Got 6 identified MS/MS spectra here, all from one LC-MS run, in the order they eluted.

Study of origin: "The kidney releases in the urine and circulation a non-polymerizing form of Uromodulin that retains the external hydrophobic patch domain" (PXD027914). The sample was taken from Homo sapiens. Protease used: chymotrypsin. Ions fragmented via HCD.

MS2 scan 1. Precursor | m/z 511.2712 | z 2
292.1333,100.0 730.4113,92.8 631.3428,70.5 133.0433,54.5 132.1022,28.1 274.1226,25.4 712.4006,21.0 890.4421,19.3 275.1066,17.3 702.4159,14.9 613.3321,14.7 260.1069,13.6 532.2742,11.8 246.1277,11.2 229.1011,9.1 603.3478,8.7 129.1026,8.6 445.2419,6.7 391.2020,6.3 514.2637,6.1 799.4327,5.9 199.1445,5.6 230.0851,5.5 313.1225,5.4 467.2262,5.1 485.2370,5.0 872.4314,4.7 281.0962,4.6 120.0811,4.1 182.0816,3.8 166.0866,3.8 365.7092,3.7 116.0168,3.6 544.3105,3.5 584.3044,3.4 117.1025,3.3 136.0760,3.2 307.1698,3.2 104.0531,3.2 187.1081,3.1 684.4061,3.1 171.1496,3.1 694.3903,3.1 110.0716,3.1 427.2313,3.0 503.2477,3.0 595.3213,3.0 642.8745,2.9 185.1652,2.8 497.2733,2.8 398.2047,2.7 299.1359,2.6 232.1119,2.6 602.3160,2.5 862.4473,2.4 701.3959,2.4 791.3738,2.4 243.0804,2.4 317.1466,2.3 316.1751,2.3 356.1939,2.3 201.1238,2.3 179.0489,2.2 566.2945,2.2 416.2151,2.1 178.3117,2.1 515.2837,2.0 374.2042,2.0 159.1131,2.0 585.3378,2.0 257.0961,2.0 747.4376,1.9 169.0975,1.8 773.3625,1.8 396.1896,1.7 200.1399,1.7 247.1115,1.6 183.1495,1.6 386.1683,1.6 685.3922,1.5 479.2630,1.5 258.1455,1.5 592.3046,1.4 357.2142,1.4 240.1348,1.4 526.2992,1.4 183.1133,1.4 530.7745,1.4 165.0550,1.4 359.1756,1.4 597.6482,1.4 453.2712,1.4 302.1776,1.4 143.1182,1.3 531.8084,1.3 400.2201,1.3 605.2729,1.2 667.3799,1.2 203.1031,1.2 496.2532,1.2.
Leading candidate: KSGTASVVC[+57.0215]L
Confidence: highly likely, 95%
Runners-up: none in contention
Mass error: +0.5 ppm | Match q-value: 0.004
Ion assignments: 132.1022 y1, 292.1333 y2, 391.2020 y3, 374.2042 b4, 445.2419 b5, 532.2742 b6, 631.3428 b7, 316.1751 b7++, 730.4113 b8, 365.7092 b8++, 890.4421 b9, 274.1226 y2-H2O, 356.1939 b4-H2O, 427.2313 b5-H2O, 514.2637 b6-H2O, 613.3321 b7-H2O, 307.1698 b7-H2O++, 712.4006 b8-H2O, 872.4314 b9-H2O, 603.3478 a7, 702.4159 a8, 862.4473 a9, 159.1131 int. SV-CO, 169.0975 int. SV-H2O, 171.1496 int. VV-CO, 187.1081 int. SV, 199.1445 int. VV, 232.1119 int. VC[+57.0215]-CO, 240.1348 int. ASV-H2O, 258.1455 int. ASV, 260.1069 int. VC[+57.0215], 317.1466 int. SGTA, 357.2142 int. ASVV, 359.1756 int. VVC[+57.0215], 133.0433 immonium C(cam)

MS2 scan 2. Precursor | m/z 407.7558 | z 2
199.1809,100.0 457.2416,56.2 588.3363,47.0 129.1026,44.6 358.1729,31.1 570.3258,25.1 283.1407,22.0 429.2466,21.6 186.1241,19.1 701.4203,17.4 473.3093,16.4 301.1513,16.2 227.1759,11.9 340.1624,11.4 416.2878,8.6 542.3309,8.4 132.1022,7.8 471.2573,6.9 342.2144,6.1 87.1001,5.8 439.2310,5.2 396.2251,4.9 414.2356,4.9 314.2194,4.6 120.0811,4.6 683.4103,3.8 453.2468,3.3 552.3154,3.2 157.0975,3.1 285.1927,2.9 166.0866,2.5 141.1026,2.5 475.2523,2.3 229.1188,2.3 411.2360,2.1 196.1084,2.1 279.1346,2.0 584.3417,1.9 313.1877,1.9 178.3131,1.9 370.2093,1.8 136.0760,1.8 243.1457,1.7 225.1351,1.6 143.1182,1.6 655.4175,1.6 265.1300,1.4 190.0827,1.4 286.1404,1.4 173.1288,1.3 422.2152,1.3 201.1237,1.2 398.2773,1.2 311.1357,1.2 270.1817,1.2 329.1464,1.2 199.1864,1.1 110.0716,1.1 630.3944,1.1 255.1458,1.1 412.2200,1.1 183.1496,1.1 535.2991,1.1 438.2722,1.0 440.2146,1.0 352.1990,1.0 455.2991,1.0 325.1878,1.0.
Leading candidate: IIDGKGVL
Confidence: almost certain, 98%
Runners-up: none in contention
Mass error: +1.3 ppm | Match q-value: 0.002
Ion assignments: 132.1022 y1, 416.2878 y4, 473.3093 y5, 588.3363 y6, 701.4203 y7, 227.1759 b2, 584.3417 b6, 683.4103 b7, 270.1817 y3-H2O, 398.2773 y4-H2O, 570.3258 y6-H2O, 199.1809 a2, 655.4175 a7, 129.1026 int. GV-CO, 157.0975 int. GV, 186.1241 int. GK, 201.1237 int. ID-CO, 229.1188 int. ID, 243.1457 int. GKG, 285.1927 int. KGV, 286.1404 int. IDG, 301.1513 int. DGK, 342.2144 int. GKGV, 358.1729 int. DGKG, 414.2356 int. IDGK

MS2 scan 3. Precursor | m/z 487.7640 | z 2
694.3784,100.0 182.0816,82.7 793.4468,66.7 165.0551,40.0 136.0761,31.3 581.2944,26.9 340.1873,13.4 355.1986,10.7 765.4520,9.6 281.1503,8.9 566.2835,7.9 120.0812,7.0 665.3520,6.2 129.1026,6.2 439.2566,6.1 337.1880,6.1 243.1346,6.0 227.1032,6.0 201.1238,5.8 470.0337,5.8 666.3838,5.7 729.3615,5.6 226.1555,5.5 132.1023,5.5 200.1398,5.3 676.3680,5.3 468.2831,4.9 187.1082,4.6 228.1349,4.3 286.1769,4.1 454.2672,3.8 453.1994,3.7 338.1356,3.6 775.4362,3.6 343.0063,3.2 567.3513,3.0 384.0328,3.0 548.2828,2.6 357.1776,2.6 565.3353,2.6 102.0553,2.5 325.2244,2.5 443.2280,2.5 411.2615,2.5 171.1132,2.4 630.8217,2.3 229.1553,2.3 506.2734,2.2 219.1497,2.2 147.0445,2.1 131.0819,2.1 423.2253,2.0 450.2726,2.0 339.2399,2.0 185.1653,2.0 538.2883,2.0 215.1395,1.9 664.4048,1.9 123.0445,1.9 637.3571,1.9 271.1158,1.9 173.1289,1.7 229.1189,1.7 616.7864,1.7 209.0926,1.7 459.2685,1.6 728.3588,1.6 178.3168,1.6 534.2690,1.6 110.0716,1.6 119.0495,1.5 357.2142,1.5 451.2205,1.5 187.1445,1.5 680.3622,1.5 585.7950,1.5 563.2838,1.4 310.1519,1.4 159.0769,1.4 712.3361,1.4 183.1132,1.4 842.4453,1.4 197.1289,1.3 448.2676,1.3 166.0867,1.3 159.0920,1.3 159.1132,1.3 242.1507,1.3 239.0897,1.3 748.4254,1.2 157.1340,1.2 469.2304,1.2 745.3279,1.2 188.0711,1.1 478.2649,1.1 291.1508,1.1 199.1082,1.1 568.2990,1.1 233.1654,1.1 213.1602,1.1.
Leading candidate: KPEPELVY
Confidence: highly likely, 85%
Runners-up: none in contention
Mass error: +1.4 ppm | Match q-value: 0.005
Ion assignments: 182.0816 y1, 281.1503 y2, 226.1555 b2, 355.1986 b3, 581.2944 b5, 291.1508 b5++, 694.3784 b6, 793.4468 b7, 337.1880 b3-H2O, 563.2838 b5-H2O, 676.3680 b6-H2O, 775.4362 b7-H2O, 666.3838 a6, 765.4520 a7, 185.1653 int. LV-CO, 199.1082 int. PE-CO, 209.0926 int. PE-H2O, 213.1602 int. LV, 215.1395 int. EL-CO, 227.1032 int. PE, 243.1346 int. EL, 340.1873 int. PEL, 439.2566 int. PELV, 453.1994 int. PEPE, 469.2304 int. EPEL, 566.2835 int. PEPEL, 665.3520 int. PEPELV, 102.0553 immonium E, 136.0761 immonium Y

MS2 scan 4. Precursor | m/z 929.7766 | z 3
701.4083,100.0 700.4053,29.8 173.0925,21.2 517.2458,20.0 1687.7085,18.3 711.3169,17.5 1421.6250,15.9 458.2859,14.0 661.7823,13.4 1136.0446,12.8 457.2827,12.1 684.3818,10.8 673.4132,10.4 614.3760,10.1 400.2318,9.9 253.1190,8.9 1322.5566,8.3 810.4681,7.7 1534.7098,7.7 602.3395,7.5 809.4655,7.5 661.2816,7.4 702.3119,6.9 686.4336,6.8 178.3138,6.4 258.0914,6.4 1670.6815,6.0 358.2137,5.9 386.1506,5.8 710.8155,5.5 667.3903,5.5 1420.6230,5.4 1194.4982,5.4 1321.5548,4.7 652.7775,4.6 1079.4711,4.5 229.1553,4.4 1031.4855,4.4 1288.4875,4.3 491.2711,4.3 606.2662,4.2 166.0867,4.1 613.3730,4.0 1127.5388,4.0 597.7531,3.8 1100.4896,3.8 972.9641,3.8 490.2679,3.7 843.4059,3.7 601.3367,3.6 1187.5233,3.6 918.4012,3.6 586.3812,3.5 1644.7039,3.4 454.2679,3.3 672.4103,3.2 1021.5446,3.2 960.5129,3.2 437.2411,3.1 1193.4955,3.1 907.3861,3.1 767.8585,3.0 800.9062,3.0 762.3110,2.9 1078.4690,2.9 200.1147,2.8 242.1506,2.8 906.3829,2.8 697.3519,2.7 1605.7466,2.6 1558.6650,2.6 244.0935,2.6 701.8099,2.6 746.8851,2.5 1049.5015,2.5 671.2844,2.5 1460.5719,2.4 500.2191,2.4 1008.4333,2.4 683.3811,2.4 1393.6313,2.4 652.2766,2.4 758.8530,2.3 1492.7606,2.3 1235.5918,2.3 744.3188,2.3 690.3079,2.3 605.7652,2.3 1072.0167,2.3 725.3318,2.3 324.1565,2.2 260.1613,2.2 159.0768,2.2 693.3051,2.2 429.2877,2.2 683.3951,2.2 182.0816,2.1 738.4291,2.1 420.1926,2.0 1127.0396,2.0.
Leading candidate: KDC[+57.0215]GSVDGVIKEVNVSPC[+57.0215]PTQPC[+57.0215]QL
Confidence: highly likely, 90%
Runners-up: none in contention
Mass error: +1.5 ppm | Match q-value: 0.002
Ion assignments: 260.1613 y2, 420.1926 y3, 517.2458 y4, 843.4059 y7, 1100.4896 y9, 1187.5233 y10, 762.3110 b7, 918.4012 b9, 1031.4855 b10, 800.9062 b15++, 972.9641 b18++, 1072.0167 b20++, 1136.0446 b21++, 242.1506 y2-H2O, 500.2191 y4-NH3, 386.1506 b3-H2O, 1127.0396 b21-H2O++, 1127.5388 b21-NH3++

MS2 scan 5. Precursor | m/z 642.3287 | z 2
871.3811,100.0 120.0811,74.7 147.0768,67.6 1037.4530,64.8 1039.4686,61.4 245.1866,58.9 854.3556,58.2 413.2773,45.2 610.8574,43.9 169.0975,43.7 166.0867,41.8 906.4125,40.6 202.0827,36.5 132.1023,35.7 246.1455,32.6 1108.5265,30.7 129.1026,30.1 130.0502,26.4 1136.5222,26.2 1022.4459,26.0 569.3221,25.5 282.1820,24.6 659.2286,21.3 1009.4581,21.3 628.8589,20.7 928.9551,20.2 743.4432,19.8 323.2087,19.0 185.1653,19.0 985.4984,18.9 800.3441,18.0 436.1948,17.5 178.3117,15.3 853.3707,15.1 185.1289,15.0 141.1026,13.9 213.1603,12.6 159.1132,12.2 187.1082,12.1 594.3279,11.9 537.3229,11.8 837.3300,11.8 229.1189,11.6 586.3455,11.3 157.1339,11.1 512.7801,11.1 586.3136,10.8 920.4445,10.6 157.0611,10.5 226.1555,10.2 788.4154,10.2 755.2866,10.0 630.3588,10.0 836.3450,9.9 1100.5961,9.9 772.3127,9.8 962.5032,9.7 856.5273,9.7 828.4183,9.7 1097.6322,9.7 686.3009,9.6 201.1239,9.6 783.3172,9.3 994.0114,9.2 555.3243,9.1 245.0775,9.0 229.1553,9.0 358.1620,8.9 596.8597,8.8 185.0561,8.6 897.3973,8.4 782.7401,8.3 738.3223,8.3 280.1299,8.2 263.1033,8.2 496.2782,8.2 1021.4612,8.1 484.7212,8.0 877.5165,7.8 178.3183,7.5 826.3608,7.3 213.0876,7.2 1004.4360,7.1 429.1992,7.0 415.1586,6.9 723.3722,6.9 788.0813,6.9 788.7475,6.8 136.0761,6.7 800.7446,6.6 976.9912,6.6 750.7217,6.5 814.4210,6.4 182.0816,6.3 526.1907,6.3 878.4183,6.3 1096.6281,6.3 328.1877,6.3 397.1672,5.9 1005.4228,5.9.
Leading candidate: VLDENDNAPALL
Confidence: almost certain, 98%
Runners-up: none in contention
Mass error: +1.8 ppm | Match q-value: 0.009
Ion assignments: 132.1023 y1, 245.1866 y2, 413.2773 y4, 213.1603 b2, 328.1877 b3, 686.3009 b6, 800.3441 b7, 871.3811 b8, 1039.4686 b10, 783.3172 b7-NH3, 853.3707 b8-H2O, 854.3556 b8-NH3, 1021.4612 b10-H2O, 1022.4459 b10-NH3, 185.1653 a2, 282.1820 int. PAL, 358.1620 int. LDE, 415.1586 int. NDNA

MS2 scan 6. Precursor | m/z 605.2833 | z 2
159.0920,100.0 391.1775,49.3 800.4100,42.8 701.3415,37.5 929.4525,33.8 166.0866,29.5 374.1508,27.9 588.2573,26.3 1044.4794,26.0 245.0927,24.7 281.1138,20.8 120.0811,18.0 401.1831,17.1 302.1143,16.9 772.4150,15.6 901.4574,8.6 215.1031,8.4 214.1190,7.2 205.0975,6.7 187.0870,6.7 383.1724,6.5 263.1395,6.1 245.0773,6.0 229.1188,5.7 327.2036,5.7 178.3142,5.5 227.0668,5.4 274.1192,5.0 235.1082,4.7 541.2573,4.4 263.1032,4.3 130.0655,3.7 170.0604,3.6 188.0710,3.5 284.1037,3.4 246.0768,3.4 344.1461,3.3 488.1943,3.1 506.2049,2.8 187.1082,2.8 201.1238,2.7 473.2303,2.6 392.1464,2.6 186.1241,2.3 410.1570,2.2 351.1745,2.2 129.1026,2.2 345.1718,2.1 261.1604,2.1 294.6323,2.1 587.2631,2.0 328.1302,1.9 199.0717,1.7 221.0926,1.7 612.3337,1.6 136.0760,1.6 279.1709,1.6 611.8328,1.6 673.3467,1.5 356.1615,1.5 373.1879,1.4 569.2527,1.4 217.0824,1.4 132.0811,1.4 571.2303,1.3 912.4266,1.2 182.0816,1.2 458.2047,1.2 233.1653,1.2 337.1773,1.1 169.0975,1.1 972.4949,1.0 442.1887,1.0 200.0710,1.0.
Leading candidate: RGMQDLVEDF
Confidence: almost certain, 98%
Runners-up: none in contention
Mass error: +2.0 ppm | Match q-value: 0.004
Ion assignments: 166.0866 y1, 281.1138 y2, 410.1570 y3, 345.1718 b3, 473.2303 b4, 588.2573 b5, 294.6323 b5++, 701.3415 b6, 351.1745 b6++, 800.4100 b7, 929.4525 b8, 1044.4794 b9, 263.1032 y2-H2O, 392.1464 y3-H2O, 571.2303 b5-NH3, 912.4266 b8-NH3, 673.3467 a6, 772.4150 a7, 901.4574 a8, 344.1461 int. VED, 120.0811 immonium F